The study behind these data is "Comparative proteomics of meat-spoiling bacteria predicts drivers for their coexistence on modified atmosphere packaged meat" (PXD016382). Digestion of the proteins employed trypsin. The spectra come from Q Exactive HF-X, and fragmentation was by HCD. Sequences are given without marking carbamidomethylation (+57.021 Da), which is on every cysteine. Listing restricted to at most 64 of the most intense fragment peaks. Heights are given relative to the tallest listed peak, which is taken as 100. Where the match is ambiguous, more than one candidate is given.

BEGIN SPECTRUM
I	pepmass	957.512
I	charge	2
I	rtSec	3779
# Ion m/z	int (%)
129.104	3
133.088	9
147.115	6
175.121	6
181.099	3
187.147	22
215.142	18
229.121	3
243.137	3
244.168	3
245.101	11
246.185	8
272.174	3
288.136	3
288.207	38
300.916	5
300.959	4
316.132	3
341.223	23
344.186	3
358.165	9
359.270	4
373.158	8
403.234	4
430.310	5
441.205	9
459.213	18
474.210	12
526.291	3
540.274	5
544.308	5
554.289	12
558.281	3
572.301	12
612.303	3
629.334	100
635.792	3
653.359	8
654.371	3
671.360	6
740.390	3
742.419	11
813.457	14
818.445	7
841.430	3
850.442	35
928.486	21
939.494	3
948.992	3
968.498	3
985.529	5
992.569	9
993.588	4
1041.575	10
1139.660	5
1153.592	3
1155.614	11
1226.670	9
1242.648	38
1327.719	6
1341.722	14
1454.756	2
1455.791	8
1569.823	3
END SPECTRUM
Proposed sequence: LTPM(+15.99)QTSFGFNMLAIVK
Estimated confidence: near certain, 99%
Alternative assignments: none found
Mods: oxidation on M4
Elemental formula: C87H140N20O24S2
Theoretical neutral mass: 1912.9791 Da
Share of listed intensity explained: 26%
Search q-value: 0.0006
Species: Carnobacterium maltaromaticum
Precursor neutral mass: 1913.009 Da
Residues whose order the peaks leave open: L1-T2, P3-M4, S7-F8, G9-L13
Ion assignments: 129.104 y1-H2O | 147.115 y1 | 187.147 a2 | 215.142 b2 | 246.185 y2 | 359.270 y3 | 373.158 internal PM(+15.99)Q | 430.310 y4 | 474.210 internal TPM(+15.99)Q | 818.445 y15-CH4SO^2 | 841.430 y15-H2O^2 | 850.442 y15^2 | 948.992 precursor-NH3^2 | 992.569 y9 | 1226.670 y11 | 1327.719 y12 | 1455.791 y13
Apparently also in the isolation window: TIEDLVSNLDAIPEDIR/2 at m/z 957.01, with 175.121 y1 | 288.207 y2 | 344.186 b3 | 403.234 y3 | 459.213 b4 | 572.301 b5 | 629.334 y5 | 742.419 y6 | 813.457 y7 | 928.486 y8 | 985.529 b9 | 1041.575 y9 | 1155.614 y10 | 1242.648 y11 | 1341.722 y12 | 1569.823 y14